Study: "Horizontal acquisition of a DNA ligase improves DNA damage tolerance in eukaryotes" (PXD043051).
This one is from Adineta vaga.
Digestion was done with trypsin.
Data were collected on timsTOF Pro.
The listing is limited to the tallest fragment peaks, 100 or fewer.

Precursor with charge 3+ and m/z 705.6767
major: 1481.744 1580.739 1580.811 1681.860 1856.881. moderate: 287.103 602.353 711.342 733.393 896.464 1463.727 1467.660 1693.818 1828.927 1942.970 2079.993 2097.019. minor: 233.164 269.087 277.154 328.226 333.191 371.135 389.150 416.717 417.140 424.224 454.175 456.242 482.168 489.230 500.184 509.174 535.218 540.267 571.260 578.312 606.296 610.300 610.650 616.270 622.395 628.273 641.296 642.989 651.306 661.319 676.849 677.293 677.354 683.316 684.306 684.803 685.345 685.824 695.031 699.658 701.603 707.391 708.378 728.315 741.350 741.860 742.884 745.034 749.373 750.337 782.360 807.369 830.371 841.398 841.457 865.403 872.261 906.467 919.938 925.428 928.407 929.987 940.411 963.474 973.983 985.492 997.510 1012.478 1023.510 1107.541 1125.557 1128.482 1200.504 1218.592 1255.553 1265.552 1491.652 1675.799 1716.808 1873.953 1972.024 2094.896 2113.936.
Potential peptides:
#1 GNDFTIDNLQTGKPYEFR (confidence 0.90)
PTMs: none
Chemical formula: C94H139N25O31
Precursor error: +0.7 ppm
Intensity explained: 29%
Observed mass: 2114.008 Da
Order not shown by the fragments: G1-D3, I6-D7, N8-L9, G12-K13, P14-R18
Fragment matches:
* 711.342 = y5
* 896.464 = y7
* 997.510 = y8
* 1125.557 = y9
* 676.849 = y11++
* 1580.811 = y13
* 1681.860 = y14
* 1828.927 = y15
* 287.103 = b3
* 535.218 = b5
* 1107.541 = y9-H2O
* 906.467 = y15-NH3++
* 963.474 = y16-H2O++
* 269.087 = b3-H2O
* 417.140 = b4-NH3
* 677.354 = y11++ M+1